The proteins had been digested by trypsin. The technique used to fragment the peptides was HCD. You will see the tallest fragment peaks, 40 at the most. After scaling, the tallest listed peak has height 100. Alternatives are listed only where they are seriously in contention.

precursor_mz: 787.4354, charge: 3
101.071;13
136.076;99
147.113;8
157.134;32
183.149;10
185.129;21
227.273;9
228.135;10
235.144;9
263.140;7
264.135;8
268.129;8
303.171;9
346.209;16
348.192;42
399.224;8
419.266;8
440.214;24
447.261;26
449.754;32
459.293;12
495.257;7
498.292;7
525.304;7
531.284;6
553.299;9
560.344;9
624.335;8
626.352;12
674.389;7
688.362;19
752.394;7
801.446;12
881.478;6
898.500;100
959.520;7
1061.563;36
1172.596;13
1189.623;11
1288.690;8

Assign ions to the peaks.
147.11 → y1
346.21 → y3
459.29 → y4
688.36 → y6
801.45 → y7
898.50 → y8
449.75 → y8++
1061.56 → y9
531.28 → y9++
1189.62 → y10
1288.69 → y11
185.13 → b2
348.19 → b3
447.26 → b4
560.34 → b5
674.39 → b6
959.52 → b9
881.48 → y8-NH3
1172.60 → y10-NH3
157.13 → a2
419.27 → a4
228.14 → int. IN
235.14 → int. YV-CO
263.14 → int. YV
399.22 → int. PSTL
440.21 → int. PLND
498.29 → int. PSTLV
553.30 → int. PLNDI
624.34 → int. PLNDIA
626.35 → int. PSTLVQ
101.07 → imm Q
136.08 → imm Y

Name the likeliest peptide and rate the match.
ALYVINPSTLVQYPLNDIAQK [99%]

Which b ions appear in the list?
b2, b3, b4, b5, b6 and b9.